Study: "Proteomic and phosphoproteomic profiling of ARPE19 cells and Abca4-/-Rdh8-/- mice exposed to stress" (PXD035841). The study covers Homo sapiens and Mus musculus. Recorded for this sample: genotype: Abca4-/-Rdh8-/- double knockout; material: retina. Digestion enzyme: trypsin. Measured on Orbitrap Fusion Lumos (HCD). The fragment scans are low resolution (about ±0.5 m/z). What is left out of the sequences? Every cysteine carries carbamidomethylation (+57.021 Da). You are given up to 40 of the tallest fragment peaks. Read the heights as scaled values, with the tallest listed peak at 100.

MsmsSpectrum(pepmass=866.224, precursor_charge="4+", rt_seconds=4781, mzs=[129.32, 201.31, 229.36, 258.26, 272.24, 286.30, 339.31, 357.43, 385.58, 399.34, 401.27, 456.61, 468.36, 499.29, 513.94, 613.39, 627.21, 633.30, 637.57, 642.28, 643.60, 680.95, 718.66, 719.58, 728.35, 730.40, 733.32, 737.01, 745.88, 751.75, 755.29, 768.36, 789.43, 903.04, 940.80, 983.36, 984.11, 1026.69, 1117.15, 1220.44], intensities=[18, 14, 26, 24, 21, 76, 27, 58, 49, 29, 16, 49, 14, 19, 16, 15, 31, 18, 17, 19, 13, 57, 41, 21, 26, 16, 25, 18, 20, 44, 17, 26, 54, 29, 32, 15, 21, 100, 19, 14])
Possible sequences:
#1 IDGVEQLNNILVIGM[+15.9949]TNRPDLIDEALLRPGR isolated at M+1 80%
Neutral mass: 3460.867 Da (M+1 peak)
Peak annotations: 456.61 -> y(8)++; 1026.69 -> y(9)+; 513.94 -> y(9)++; 627.21 -> y(11)++; 733.32 -> y(13)++; 680.95 -> y(18)+++; 718.66 -> y(19)+++; 751.75 -> y(20)+++; 789.43 -> y(21)+++; 903.04 -> y(24)+++; 940.80 -> y(25)+++; 229.36 -> b(2)+; 286.30 -> b(3)+; 385.58 -> b(4)+; 642.28 -> b(6)+; 755.29 -> b(7)+; 468.36 -> y(4)-NH3+; 201.31 -> a(2)+; 258.26 -> a(3)+